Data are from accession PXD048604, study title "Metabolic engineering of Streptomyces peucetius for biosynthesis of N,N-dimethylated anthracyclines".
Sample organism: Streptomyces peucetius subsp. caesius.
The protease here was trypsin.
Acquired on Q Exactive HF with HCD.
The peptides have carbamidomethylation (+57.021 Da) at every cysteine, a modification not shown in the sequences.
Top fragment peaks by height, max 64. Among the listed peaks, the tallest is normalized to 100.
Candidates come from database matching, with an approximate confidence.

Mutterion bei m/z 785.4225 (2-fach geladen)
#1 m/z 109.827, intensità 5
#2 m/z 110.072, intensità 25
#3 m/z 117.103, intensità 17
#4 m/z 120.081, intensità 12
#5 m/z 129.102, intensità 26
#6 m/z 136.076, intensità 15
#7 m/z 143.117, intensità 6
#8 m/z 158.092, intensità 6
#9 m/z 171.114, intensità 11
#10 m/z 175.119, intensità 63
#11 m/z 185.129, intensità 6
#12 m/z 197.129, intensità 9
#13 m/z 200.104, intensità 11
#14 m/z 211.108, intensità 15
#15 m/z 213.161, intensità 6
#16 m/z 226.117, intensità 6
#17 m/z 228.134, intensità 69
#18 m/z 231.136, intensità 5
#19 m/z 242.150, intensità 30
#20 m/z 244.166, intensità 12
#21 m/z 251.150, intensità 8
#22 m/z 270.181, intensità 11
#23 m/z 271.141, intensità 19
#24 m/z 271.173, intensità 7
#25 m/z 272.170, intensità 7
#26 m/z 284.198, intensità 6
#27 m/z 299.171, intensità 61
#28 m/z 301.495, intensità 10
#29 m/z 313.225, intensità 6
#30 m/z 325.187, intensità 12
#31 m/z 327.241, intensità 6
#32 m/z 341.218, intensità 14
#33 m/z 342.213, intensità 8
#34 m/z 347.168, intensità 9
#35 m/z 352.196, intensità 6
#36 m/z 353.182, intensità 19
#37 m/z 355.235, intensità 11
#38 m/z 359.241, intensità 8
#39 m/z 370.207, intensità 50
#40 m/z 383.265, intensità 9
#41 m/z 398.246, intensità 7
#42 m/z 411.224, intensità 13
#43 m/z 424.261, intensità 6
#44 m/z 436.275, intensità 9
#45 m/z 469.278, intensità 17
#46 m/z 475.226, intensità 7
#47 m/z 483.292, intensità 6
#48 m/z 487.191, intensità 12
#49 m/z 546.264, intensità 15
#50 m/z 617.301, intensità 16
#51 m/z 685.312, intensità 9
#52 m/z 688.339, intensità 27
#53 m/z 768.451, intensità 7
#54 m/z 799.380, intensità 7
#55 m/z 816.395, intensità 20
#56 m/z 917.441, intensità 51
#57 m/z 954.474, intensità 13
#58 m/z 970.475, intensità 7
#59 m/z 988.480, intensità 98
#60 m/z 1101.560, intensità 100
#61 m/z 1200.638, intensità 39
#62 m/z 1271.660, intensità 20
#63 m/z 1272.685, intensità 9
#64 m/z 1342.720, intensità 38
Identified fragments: 175.119 [y1]; 347.168 [y3]; 475.226 [y4]; 546.264 [y5]; 617.301 [y6]; 688.339 [y7]; 816.395 [y8]; 917.441 [y9]; 988.480 [y10]; 1101.560 [y11]; 1200.638 [y12]; 1271.660 [y13]; 1342.720 [y14]; 228.134 [b2]; 299.171 [b3]; 370.207 [b4]; 469.278 [b5]; 158.092 [y1-NH3]; 970.475 [y10-H2O]; 211.108 [b2-NH3]; 352.196 [b4-H2O]; 353.182 [b4-NH3]; 271.173 [a3]; 342.213 [a4]; 143.117 [int. AV-CO]; 171.114 [int. AV]; 185.129 [int. IA]; 200.104 [int. QA]; 213.161 [int. VI]; 242.150 [int. AAV]; 271.141 [int. QAA]; 284.198 [int. AVI]; 355.235 [int. AAVI]
Suggested sequence: VQAAVIATQAAAQGDR
Certainty: 0.99
Modifications: none
Theoretical neutral mass: 1568.8271 Da
Share of listed intensity explained: 73%
Cleavages seen: 13 of 15
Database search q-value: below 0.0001